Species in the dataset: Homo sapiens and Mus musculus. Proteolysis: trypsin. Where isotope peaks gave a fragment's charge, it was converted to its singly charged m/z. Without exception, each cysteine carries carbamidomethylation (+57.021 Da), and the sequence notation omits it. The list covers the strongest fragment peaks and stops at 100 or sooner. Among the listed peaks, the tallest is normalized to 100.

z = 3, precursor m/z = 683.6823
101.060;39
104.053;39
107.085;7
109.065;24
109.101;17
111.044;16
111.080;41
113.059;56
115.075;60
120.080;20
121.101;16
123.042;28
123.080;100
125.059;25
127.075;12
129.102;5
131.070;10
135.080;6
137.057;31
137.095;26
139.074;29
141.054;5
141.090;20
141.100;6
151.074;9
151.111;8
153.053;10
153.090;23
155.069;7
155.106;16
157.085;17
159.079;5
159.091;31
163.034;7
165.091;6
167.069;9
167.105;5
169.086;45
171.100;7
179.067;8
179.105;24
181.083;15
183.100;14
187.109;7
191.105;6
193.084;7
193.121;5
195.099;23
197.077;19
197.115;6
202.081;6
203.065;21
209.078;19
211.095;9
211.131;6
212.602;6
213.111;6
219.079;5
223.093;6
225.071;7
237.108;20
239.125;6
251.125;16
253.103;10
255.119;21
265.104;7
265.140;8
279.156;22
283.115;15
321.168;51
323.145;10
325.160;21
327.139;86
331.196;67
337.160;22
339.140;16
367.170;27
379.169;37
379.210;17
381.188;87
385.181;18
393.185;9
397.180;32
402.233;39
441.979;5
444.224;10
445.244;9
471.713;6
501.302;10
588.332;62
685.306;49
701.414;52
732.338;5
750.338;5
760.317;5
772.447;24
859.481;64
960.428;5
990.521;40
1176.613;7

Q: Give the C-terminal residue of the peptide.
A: Lysine (K).

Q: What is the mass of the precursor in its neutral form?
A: Neutral mass: 2048.025 Da; formula: (m/z − 1.00728) × 3.

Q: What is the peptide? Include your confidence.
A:
  DSWNSGIISVMSALSVAPSK - 0.99

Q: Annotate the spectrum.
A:
104.053 M immonium
109.065 y2-NH3++
129.102 y1-H2O+
159.091 W immonium
203.065 b2+
331.196 y3+
402.233 y4+
501.302 y5+
588.332 y6+
701.414 y7+
760.317 b7+
772.447 y8+
859.481 y9+
960.428 b9+
990.521 y10+
1176.613 y12+

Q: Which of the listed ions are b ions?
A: b2, b7 and b9.

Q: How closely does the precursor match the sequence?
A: Against the calculated m/z of 683.6822, the error is +0.1 ppm.